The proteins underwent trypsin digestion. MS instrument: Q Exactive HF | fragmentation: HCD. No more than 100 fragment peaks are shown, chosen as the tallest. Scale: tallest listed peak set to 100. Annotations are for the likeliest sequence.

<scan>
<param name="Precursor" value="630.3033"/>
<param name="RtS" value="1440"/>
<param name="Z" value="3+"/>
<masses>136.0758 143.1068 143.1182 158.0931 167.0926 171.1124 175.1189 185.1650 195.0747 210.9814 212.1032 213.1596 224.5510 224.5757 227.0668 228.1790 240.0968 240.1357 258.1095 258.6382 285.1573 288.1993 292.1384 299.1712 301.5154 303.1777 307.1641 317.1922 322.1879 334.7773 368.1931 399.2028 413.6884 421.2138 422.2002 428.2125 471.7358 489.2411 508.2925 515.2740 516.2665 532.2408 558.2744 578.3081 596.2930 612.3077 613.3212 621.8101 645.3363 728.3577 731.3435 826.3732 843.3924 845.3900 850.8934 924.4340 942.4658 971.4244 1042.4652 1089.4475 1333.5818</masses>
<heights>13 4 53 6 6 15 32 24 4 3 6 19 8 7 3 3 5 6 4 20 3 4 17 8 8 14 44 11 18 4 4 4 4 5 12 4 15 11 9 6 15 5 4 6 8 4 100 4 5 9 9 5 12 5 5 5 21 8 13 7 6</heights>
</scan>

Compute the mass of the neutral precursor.
1887.888 Da = 3 × (m/z − 1.00728).

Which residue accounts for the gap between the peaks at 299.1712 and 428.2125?
The spacing of 129.0413 matches glutamate (E), whose residue mass is 129.0426.

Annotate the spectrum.
y1+ +R 175.1189
y2+ +F 322.1879
y3+ +H(cam) 516.2665
y3++ 258.6382
y4+ +P 613.3212
y4++ 307.1641
y5+ +D 728.3577
y7+ +NE 971.4244
y8+ +A 1042.4652
y10+ +YQ 1333.5818
y11++ +K 731.3435
b2+ +AV 171.1124
b3+ +Q 299.1712
b4+ +E 428.2125
y1-NH3+ 158.0931
y4-NH3+ 596.2930
y13-H2O++ 850.8934
a2+ 143.1182
internal QE-H2O 240.0968
internal QE 258.1095
internal PH(cam) 292.1384
imm(Y) 136.0758

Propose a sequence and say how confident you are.
AVQEKYQANEDPH(cam)FR
Certainty: 90%

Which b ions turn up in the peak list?
b2, b3 and b4.

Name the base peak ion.
You are looking at y4+ at m/z 613.3212, which corresponds to the last 4 residues (PHFR), charge 1+.

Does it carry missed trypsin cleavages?
Cleavage was missed after K5, for a total of 1.

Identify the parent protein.
Superoxide dismutase, Ni (sodN, A0ABY6IBF2), residues 37 to 51.